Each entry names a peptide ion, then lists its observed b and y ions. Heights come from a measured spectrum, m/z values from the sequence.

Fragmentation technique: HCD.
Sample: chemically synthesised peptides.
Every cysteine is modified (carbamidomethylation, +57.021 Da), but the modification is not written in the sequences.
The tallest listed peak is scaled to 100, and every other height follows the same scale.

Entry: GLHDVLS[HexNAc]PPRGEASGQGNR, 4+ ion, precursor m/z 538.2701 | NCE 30
171.113 5 b2
175.119 13 y1
308.172 61 b3
346.183 23 y3
423.199 61 b4
474.242 6 y4
522.267 52 b5
531.263 7 y5
564.779 5 y11 2+
613.305 100 y12 2+
635.351 24 b6

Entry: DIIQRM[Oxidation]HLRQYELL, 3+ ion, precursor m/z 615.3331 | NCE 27
132.102 35 y1
229.118 8 b2
245.186 16 y2
455.732 3 b7 2+
590.324 3 b9 2+
654.354 4 b10 2+
687.869 2 y10 2+
735.885 7 b11 2+
751.898 6 y11 2+
800.407 100 b12 2+
808.440 16 y12 2+
821.452 1 y6
856.949 49 b13 2+

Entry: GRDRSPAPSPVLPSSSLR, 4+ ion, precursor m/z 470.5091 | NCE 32
175.119 3 y1
323.680 27 y6 2+
329.157 1 b3
370.694 3 b7 2+
375.235 2 y3
380.222 1 y7 2+
462.267 10 y4
462.736 43 b9 2+
502.267 3 b15 3+
511.262 7 b10 2+
531.278 2 b16 3+
549.299 26 y5
560.797 100 b11 2+
617.339 25 b12 2+
646.352 64 y6
759.436 3 y7